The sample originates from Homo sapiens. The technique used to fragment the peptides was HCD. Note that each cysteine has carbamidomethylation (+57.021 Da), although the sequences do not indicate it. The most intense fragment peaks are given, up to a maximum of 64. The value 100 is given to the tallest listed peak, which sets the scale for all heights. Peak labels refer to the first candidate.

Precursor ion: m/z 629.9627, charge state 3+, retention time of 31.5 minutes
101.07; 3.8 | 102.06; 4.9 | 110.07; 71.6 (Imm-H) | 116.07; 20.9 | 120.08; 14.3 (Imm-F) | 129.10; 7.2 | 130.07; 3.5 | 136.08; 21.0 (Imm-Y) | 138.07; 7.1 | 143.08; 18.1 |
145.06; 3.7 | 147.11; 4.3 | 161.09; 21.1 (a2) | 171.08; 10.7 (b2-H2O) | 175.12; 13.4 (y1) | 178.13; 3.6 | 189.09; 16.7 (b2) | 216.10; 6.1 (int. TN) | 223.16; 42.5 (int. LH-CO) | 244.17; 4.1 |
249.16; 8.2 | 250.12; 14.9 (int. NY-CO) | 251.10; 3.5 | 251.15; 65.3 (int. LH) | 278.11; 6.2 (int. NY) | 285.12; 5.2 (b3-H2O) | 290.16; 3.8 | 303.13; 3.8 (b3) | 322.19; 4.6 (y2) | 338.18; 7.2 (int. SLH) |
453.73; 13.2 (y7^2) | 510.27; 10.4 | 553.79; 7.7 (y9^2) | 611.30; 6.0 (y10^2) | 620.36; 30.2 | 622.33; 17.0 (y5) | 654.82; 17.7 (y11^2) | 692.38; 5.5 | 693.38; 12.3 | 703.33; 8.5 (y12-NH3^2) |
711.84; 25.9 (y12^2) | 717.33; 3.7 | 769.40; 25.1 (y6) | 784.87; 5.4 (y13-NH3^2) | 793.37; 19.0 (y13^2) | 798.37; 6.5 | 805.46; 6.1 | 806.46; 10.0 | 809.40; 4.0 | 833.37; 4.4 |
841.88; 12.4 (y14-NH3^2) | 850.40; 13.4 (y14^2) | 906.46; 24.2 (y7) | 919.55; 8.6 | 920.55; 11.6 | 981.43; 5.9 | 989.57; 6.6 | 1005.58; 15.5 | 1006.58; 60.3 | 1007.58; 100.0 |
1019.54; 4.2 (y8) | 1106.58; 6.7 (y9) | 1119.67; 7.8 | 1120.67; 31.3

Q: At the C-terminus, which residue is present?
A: Arginine, written R.

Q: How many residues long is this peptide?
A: Its length is 16 residues.

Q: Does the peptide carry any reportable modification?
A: The answer is no.

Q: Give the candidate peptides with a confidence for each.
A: STNYNSDSLHFSNVFR
Match confidence: 99%

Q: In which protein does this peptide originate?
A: Apolipoprotein B-100 (APOB, P04114), residues 1882 to 1897.

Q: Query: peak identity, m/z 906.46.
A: m/z 906.46 is assigned as y7, that is, the last 7 residues (HFSNVFR), charge 1+.

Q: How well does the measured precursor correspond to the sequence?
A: We calculate m/z 629.9589, so the error is +6.1 ppm.

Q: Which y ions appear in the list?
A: y1, y2, y5, y6, y7, y8, y9, y10, y11, y12, y13 and y14.